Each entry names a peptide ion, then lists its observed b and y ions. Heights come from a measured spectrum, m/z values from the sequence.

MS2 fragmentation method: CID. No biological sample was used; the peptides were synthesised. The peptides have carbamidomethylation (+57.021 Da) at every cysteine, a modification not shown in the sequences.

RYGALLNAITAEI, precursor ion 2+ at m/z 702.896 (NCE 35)
[261.14, 500] (y2)
[332.18, 400] (y3)
[377.19, 200] (b3)
[430.24, 200] (b8++)
[433.23, 1500] (y4)
[448.23, 200] (b4)
[486.78, 200] (b9++)
[537.31, 400] (b10++)
[546.31, 500] (y5)
[561.31, 400] (b5)
[572.83, 300] (b11++)
[617.35, 600] (y6)
[637.35, 9999] (b12++)
[674.40, 4799] (b6)
[731.39, 400] (y7)
[788.44, 500] (b7)
[844.48, 400] (y8)
[859.48, 900] (b8)
[957.56, 200] (y9)
[972.56, 4899] (b9)
[1028.60, 100] (y10)
[1073.61, 1200] (b10)
[1144.65, 2199] (b11)
[1273.69, 300] (b12)

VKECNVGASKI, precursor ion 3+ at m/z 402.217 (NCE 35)
[228.17, 200] (b2)
[238.15, 400] (y5++)
[287.68, 400] (y6++)
[316.15, 400] (b5++)
[344.70, 200] (y7++)
[347.23, 700] (y3)
[357.21, 2900] (b3)
[365.68, 4499] (b6++)
[394.19, 300] (b7++)
[418.27, 1100] (y4)
[429.71, 100] (b8++)
[475.29, 9999] (y5)
[489.24, 500] (y9++)
[517.24, 200] (b4)
[537.27, 400] (b10++)
[553.29, 400] (y10++)
[574.36, 200] (y6)
[631.29, 900] (b5)
[730.36, 300] (b6)

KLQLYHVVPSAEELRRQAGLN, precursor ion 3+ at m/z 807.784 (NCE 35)
[242.19, 306] (b2)
[370.24, 306] (b3)
[392.23, 204] (b6++)
[464.28, 612] (y8++)
[483.33, 612] (b4)
[491.30, 204] (b8++)
[528.80, 714] (y9++)
[618.86, 510] (b11++)
[628.84, 510] (y11++)
[646.39, 1938] (b5)
[658.36, 306] (y6)
[672.35, 204] (y12++)
[683.38, 510] (b12++)
[720.88, 1327] (y13++)
[747.90, 306] (b13++)
[770.42, 5000] (y14++)
[783.45, 1632] (b6)
[814.46, 102] (y7)
[819.95, 3164] (y15++)
[882.52, 1632] (b7)
[888.48, 9999] (y16++)
[927.55, 204] (y8)
[960.54, 408] (b16++)
[970.01, 7958] (y17++)
[981.59, 1122] (b8)
[1024.57, 408] (b17++)
[1026.55, 4489] (y18++)
[1056.59, 102] (y9)
[1088.60, 204] (b19++)
[1090.58, 2245] (y19++)
[1145.14, 408] (b20++)
[1147.12, 714] (y20++)
[1365.75, 204] (b12)
[1494.80, 306] (b13)

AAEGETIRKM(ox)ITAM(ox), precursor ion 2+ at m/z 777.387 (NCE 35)
[641.83, 9999] (y11++)
[659.35, 2500] (b12++)
[694.86, 7499] (b13++)
[706.35, 5000] (y12++)
[741.87, 2500] (y13++)
[828.42, 2500] (b8)
[956.52, 5000] (b9)

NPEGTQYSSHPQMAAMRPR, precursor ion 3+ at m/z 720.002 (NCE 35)
[341.15, 400] (b3)
[398.17, 100] (b4)
[499.21, 200] (b5)
[529.27, 1300] (y9++)
[597.80, 500] (y10++)
[627.27, 800] (b6)
[641.32, 900] (y11++)
[684.83, 1700] (y12++)
[701.39, 200] (y6)
[766.37, 3798] (y13++)
[790.34, 300] (b7)
[830.40, 2300] (y14++)
[880.92, 1800] (y15++)
[909.43, 9999] (y16++)
[943.92, 200] (b17++)
[973.95, 2099] (y17++)
[1022.48, 100] (y18++)
[1101.46, 200] (b10)

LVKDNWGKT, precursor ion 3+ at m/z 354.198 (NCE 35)
[120.07, 200] (y1)
[213.16, 1300] (b2)
[246.13, 300] (y4++)
[285.67, 100] (b5++)
[305.18, 2199] (y3)
[378.71, 700] (b6++)
[407.22, 200] (b7++)
[424.72, 9999] (y7++)
[456.28, 200] (b4)
[471.26, 300] (b8++)
[474.25, 5800] (y8++)
[491.26, 400] (y4)
[570.32, 200] (b5)
[720.33, 100] (y6)

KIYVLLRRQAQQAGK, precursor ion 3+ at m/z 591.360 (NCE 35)
[204.13, 100] (y2)
[275.17, 100] (y3)
[443.75, 100] (y8++)
[521.80, 300] (y9++)
[578.34, 100] (y10++)
[585.88, 400] (b9++)
[621.40, 200] (b10++)
[634.88, 300] (y11++)
[684.42, 900] (y12++)
[685.42, 400] (b11++)
[730.49, 200] (b6)
[749.45, 1000] (b12++)
[765.95, 5097] (y13++)
[784.97, 1200] (b13++)
[813.48, 4199] (b14++)
[822.49, 9999] (y14++)

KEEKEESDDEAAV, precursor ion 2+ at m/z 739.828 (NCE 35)
[260.16, 323] (y3)
[387.19, 1451] (b3)
[389.20, 161] (y4)
[430.70, 161] (b7++)
[515.28, 1290] (b4)
[545.73, 968] (b9++)
[610.25, 1451] (b10++)
[611.26, 645] (y11++)
[619.26, 806] (y6)
[644.33, 1451] (b5)
[645.77, 4355] (b11++)
[675.78, 1774] (y12++)
[681.29, 9999] (b12++)
[706.29, 806] (y7)
[773.37, 1129] (b6)
[835.33, 323] (y8)
[860.40, 161] (b7)
[964.37, 484] (y9)
[975.43, 1451] (b8)
[1090.45, 806] (b9)
[1219.50, 645] (b10)
[1221.51, 968] (y11)
[1290.53, 484] (b11)
[1350.55, 645] (y12)

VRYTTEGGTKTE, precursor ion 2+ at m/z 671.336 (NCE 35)
[249.11, 900] (y2)
[256.18, 400] (b2)
[377.20, 900] (y3)
[419.24, 100] (b3)
[478.25, 200] (y4)
[483.24, 100] (b9++)
[520.29, 800] (b4)
[535.27, 300] (y5)
[547.29, 600] (b10++)
[592.29, 1800] (y6)
[597.81, 9999] (b11++)
[621.34, 900] (b5)
[721.34, 200] (y7)
[750.38, 3200] (b6)
[807.40, 1000] (b7)
[822.38, 400] (y8)
[864.42, 1400] (b8)
[923.43, 100] (y9)
[965.47, 5000] (b9)
[1086.49, 500] (y10)
[1093.56, 4299] (b10)

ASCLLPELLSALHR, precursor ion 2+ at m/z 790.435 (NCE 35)
[312.18, 300] (y2)
[319.11, 300] (b3)
[425.26, 300] (y3)
[432.19, 800] (b4)
[496.30, 600] (y4)
[518.30, 400] (y9++)
[545.28, 1600] (b5)
[574.84, 200] (y10++)
[583.33, 900] (y5)
[631.39, 500] (y11++)
[642.33, 600] (b6)
[696.42, 700] (y6)
[703.38, 100] (b13++)
[711.40, 300] (y12++)
[754.92, 400] (y13++)
[771.37, 200] (b7)
[809.50, 300] (y7)
[884.45, 300] (b8)
[938.54, 200] (y8)
[997.54, 400] (b9)
[1035.59, 9999] (y9)
[1084.57, 700] (b10)
[1148.68, 1000] (y10)
[1155.61, 200] (b11)
[1261.76, 200] (y11)
[1268.69, 200] (b12)
[1405.75, 200] (b13)